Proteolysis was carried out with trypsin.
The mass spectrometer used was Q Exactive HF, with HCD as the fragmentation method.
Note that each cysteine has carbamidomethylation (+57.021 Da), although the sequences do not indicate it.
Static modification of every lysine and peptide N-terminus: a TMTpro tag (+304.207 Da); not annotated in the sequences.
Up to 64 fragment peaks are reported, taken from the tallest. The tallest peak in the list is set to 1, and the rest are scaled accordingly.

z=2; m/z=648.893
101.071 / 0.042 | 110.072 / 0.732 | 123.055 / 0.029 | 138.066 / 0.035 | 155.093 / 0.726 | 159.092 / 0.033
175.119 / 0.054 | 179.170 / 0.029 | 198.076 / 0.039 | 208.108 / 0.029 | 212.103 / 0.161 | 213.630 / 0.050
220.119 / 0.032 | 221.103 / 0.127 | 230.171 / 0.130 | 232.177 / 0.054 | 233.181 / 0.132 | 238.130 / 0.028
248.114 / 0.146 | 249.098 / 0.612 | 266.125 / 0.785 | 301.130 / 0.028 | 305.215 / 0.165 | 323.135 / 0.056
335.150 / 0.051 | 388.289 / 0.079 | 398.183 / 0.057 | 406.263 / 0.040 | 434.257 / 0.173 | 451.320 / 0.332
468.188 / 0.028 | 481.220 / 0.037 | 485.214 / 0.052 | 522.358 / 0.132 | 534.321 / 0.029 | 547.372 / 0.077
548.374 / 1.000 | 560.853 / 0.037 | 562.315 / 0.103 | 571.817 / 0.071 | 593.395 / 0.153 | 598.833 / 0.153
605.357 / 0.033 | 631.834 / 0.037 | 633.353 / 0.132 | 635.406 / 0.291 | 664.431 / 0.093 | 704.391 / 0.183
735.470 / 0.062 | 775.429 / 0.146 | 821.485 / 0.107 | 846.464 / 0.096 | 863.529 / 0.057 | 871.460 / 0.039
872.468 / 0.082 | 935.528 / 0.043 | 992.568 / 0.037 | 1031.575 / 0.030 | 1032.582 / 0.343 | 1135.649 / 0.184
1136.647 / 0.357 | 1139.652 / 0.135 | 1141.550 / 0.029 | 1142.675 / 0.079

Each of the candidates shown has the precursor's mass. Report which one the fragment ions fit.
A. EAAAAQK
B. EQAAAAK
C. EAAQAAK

(B)
Matched b and y fragment ions: 4 for A, 12 for B and 8 for C.

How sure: 99%
Interpreted peaks:
imm. Q 101.071
intact tag 305.215
a1 406.263
b1 434.257
y1 451.320
y2 522.358
a2 534.321
b2 562.315
y3 593.395
a3 605.357
b3 633.353
y4 664.431
b4 704.391
y5 735.470
b5 775.429
b6 846.464
y6 863.529